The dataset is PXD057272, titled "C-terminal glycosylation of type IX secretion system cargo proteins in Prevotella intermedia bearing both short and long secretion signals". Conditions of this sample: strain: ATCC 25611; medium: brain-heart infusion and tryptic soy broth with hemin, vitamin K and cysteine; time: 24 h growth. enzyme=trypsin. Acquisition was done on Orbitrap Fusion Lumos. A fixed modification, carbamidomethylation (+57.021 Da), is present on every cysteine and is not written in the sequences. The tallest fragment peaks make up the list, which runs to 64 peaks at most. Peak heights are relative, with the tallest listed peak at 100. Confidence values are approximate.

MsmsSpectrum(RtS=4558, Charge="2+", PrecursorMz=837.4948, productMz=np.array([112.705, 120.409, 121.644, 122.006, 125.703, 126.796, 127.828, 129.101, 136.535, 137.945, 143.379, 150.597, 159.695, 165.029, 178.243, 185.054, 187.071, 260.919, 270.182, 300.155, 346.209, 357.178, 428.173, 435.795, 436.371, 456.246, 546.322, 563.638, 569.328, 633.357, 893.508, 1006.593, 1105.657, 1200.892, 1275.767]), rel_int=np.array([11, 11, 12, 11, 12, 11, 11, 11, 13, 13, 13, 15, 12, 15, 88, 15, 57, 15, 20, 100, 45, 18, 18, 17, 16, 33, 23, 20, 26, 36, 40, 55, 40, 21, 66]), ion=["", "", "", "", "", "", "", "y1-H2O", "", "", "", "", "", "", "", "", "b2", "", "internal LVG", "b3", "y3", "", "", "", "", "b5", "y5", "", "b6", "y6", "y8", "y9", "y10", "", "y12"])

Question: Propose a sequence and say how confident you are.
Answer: DALVGIVLFLSSLAQK
Certainty: 99%